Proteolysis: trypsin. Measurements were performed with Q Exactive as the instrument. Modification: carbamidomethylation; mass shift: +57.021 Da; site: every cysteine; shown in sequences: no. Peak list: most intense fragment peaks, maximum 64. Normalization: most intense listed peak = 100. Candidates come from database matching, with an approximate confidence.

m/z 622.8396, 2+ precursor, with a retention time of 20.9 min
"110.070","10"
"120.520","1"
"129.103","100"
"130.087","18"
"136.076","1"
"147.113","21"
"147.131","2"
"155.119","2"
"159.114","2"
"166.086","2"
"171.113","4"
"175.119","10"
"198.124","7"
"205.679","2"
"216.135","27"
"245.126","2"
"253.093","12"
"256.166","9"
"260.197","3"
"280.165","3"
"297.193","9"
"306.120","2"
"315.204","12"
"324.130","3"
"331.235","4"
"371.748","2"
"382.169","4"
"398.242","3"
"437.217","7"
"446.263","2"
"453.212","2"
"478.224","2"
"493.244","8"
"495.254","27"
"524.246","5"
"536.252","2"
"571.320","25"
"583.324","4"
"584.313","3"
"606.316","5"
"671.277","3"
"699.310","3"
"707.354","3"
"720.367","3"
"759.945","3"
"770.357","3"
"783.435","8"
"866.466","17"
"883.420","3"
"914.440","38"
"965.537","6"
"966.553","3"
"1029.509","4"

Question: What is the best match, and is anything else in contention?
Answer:
1) SKVM[Oxidation]SLHDAIK [firm]

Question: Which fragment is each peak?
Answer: y1-H2O at 129.103 | b8 at 914.440 | b2 at 216.135 | y1 at 147.113 | y1-NH3 at 130.087 | b3 at 315.204 | immonium H at 110.070 | b3-H2O at 297.193 | y7 at 783.435 | b9++ at 493.244 | b2-H2O at 198.124 | internal LHDA at 437.217 | y9-CH4SO at 965.537 | y5 at 583.324 | y3 at 331.235 | b4-CH4SO at 398.242 | y2 at 260.197 | internal HDA at 324.130 | internal SLHD at 453.212 | y4 at 446.263

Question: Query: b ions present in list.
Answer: b2, b3, b8 and b9.

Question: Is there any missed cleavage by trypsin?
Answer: 1 (after K2).

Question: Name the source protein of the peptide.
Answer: CoA transferase subunit A (FUT82_03415, A0AAE6M768, Treponema phagedenis), residues 2 to 12 (other genes whose proteins hold it: 2).